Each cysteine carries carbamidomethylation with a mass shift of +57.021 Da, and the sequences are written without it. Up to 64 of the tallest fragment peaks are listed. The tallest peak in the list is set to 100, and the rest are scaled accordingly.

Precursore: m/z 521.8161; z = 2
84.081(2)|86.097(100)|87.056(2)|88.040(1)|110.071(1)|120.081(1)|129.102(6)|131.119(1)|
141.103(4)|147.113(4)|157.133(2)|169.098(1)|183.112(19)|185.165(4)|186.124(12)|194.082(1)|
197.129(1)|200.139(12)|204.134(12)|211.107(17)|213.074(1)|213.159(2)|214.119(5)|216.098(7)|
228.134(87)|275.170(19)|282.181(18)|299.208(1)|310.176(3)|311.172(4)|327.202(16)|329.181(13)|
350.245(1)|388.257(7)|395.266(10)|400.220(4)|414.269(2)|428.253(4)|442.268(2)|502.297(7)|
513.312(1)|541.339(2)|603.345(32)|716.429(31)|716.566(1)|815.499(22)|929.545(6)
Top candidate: LNVLTNIAGK
Certainty: 0.99
Lower-ranked matches: none
Formula: C46H83N13O14 | Monoisotopic mass: 1041.6182 Da | Precursor mass error: -0.6 ppm | Order not fixed by the main ion series: none
Fragment assignments: 147.113 (y1) | 204.134 (y2) | 275.170 (y3) | 388.257 (y4) | 502.297 (y5) | 603.345 (y6) | 716.429 (y7) | 815.499 (y8) | 929.545 (y9) | 228.134 (b2) | 327.202 (b3) | 541.339 (b5) | 129.102 (y1-H2O) | 186.124 (y2-H2O) | 211.107 (b2-NH3) | 310.176 (b3-NH3) | 200.139 (a2) | 299.208 (a3) | 185.165 (internal-VL-CO) | 213.159 (internal-VL) | 214.119 (internal-NV) | 216.098 (internal-TN) | 311.172 (internal-LTN-H2O) | 329.181 (internal-LTN) | 400.220 (internal-TNIA) | 428.253 (internal-NVLT) | 442.268 (internal-LTNI) | 84.081 (immonium K-NH3) | 86.097 (immonium L/I) | 87.056 (immonium N)

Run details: Sample from Microbacterium sp. Conditions of this sample: strain: HG3. Enzyme: trypsin. The experiment used Q Exactive HF as its mass spectrometer.